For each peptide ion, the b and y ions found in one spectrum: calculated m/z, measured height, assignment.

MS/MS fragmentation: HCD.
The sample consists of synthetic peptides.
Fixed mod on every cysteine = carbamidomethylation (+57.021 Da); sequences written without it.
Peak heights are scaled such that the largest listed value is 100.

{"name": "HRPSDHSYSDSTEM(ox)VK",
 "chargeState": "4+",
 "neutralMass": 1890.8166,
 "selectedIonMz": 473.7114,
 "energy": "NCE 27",
 "m_z": [591.7498, 394.8356, 409.1886, 522.2592, 623.3069, 710.3389, 635.2658, 365.6726, 356.4933, 423.8463, 393.2166, 490.7203, 912.3979, 825.3658, 312.1571, 593.2791, 534.2363, 327.4826, 147.1128, 355.6731, 246.1812, 297.1432, 294.1673, 273.1282, 750.3109, 730.3380, 823.8286, 244.1175, 817.3700, 685.7896, 147.5873],
 "rel_int": [100, 93, 87, 78, 57, 39, 36, 35, 32, 28, 25, 23, 21, 21, 20, 19, 18, 13, 12, 10, 9, 9, 7, 6, 5, 4, 3, 3, 3, 3, 3],
 "label": ["b10²⁺", "b10³⁺", "b7²⁺", "y4", "y5", "y6", "b11²⁺", "b6²⁺", "b9³⁺", "b11³⁺", "y3", "b8²⁺", "y8", "y7", "y5²⁺", "b5", "b9²⁺", "b8³⁺", "y1", "y6²⁺", "y2", "b5²⁺", "b2", "b7³⁺", "b13²⁺", "b6", "b14²⁺", "b6³⁺", "b7", "b12²⁺", "b2²⁺"]}

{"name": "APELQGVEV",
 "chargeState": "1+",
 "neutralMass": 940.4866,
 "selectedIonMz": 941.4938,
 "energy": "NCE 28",
 "m_z": [695.3723, 539.2824, 824.4149, 596.3038, 298.1397, 411.2238, 531.2773, 870.4567, 169.0972],
 "rel_int": [100, 73, 53, 45, 42, 33, 15, 12, 6],
 "label": ["b7", "b5", "b8", "b6", "b3", "b4", "y5", "y8", "b2"]}

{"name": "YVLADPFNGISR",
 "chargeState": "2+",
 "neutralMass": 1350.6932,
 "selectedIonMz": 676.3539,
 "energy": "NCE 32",
 "m_z": [790.4206, 263.1390, 1089.5687, 976.4847, 905.4476, 376.2231, 1090.5568, 395.7140, 977.4727, 546.2994, 432.2565, 693.3679, 453.2274, 562.2871, 262.1510, 175.1190, 447.2602, 545.2880, 1188.6372, 375.2350],
 "rel_int": [100, 41, 23, 19, 17, 10, 9, 8, 6, 4, 3, 3, 2, 2, 2, 2, 1, 1, 1, 1],
 "label": ["y7", "b2", "y10", "y9", "y8", "b3", "b10", "y7²⁺", "b9", "y5", "y4", "y6", "y8²⁺", "b5", "y2", "y1", "b4", "y10²⁺", "y11", "y3"]}

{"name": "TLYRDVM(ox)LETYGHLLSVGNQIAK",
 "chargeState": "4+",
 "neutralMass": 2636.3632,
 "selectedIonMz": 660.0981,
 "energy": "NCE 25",
 "m_z": [808.4178, 750.9121, 215.1390, 871.9754, 630.3569, 448.2207, 816.4574, 815.4334, 147.1128, 929.5414, 895.4342, 700.3882, 748.3988, 754.0634, 945.4931, 569.2841, 846.1125, 504.7628, 619.8079, 854.9218, 911.4638, 365.2163, 729.4254, 630.6645],
 "rel_int": [100, 28, 25, 24, 18, 18, 16, 15, 14, 10, 10, 10, 9, 7, 6, 6, 5, 5, 5, 4, 4, 4, 4, 4],
 "label": ["y21³⁺", "y14²⁺", "b2", "y16²⁺", "y6", "b7²⁺", "y8", "y15²⁺", "y1", "y9", "b7", "y13²⁺", "b6", "y20³⁺", "y17²⁺", "b9²⁺", "y22³⁺", "b8²⁺", "b10²⁺", "b14²⁺", "b15²⁺", "y7²⁺", "y7", "y17³⁺"]}

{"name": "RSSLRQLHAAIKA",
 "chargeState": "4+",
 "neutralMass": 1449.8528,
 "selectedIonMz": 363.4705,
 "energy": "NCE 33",
 "m_z": [489.7832, 326.8579, 421.2538, 560.8203, 364.7117, 218.1499, 525.3018, 331.2340, 300.6824, 350.5370, 244.1404, 374.2160, 331.1725, 402.2711, 473.3082, 617.3624, 444.2565, 604.3671],
 "rel_int": [100, 75, 75, 71, 67, 59, 45, 33, 33, 33, 28, 15, 13, 11, 7, 7, 4, 4],
 "label": ["b8²⁺", "b8³⁺", "b7²⁺", "b10²⁺", "b6²⁺", "y2", "b9²⁺", "y3", "b5²⁺", "b9³⁺", "b2", "b10³⁺", "b3", "y4", "y5", "b11²⁺", "b4", "y11²⁺"]}

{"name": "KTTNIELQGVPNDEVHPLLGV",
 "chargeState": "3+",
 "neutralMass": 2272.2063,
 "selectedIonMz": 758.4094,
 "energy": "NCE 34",
 "m_z": [687.3672, 1189.6212, 985.5313, 498.3286, 118.0863, 800.4512, 558.3246, 635.3875, 1084.5997, 175.1077, 288.1918, 493.2693, 978.5255, 928.5098, 858.4518, 1092.5684, 445.2405, 344.1872, 863.4985, 400.7292],
 "rel_int": [100, 92, 91, 85, 56, 45, 43, 40, 33, 31, 25, 25, 21, 20, 19, 18, 15, 15, 14, 13],
 "label": ["b6", "y11", "b9", "y5", "y1", "b7", "b5", "y6", "b10", "y2", "y3", "b9²⁺", "y9", "b8", "y16²⁺", "y10", "b4", "b6²⁺", "y8", "b7²⁺"]}

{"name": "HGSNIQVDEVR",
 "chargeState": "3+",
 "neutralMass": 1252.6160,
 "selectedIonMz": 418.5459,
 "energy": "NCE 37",
 "m_z": [396.1626, 274.1874, 195.0876, 617.3253, 175.1190, 518.2569, 403.2299, 509.2467, 282.1197, 745.3839, 637.3052],
 "rel_int": [100, 44, 37, 36, 35, 34, 31, 22, 15, 8, 7],
 "label": ["b4", "y2", "b2", "y5", "y1", "y4", "y3", "b5", "b3", "y6", "b6"]}